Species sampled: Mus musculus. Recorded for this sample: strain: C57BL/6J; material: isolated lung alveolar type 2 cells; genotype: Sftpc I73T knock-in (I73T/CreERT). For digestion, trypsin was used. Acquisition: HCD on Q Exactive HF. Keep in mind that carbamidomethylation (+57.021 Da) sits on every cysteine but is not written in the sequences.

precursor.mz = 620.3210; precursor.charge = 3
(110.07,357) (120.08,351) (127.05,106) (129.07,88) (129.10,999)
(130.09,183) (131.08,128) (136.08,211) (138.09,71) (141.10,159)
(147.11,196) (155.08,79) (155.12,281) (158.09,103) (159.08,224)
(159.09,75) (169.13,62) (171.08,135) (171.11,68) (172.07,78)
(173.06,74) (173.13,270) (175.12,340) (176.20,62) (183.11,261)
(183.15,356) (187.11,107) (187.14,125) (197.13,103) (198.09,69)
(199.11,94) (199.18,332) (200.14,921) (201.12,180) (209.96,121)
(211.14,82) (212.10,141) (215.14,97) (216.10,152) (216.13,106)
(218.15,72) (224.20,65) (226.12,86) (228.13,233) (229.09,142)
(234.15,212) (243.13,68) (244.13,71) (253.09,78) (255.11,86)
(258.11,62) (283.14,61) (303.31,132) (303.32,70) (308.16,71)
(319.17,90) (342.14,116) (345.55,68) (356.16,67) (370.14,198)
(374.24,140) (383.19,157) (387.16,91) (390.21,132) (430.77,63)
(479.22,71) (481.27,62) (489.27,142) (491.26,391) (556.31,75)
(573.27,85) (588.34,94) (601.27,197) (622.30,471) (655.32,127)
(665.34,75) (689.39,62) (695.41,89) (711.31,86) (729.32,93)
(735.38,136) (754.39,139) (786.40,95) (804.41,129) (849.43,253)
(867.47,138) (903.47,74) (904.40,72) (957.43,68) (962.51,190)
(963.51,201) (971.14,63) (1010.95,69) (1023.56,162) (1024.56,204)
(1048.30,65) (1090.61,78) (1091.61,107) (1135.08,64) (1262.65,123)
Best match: TGGGNPIGDKLNIMTAGSR [0.99]
Chemical formula: C76H131N25O27S
Share of listed intensity explained: 25%
Bond coverage: 13 of 18
Source protein: Catalase (Cat, P24270)
Location: 29-47
Taxon: Mus musculus
Measured neutral mass: 1857.941 Da
Peak assignments:
a2	131.08
y1-NH3	158.09
b2	159.08
GGG internal	172.07
y1	175.12
b3-H2O	198.09
b3	216.10
GGN internal	229.09
b4-H2O	255.11
y3	319.17
b5-NH3	370.14
PIGD internal	383.19
b5	387.16
y4	390.21
y5	491.26
y6	622.30
y7	735.38
y8	849.43
y9	962.51
y9 13C	963.51
y10	1090.61
y12	1262.65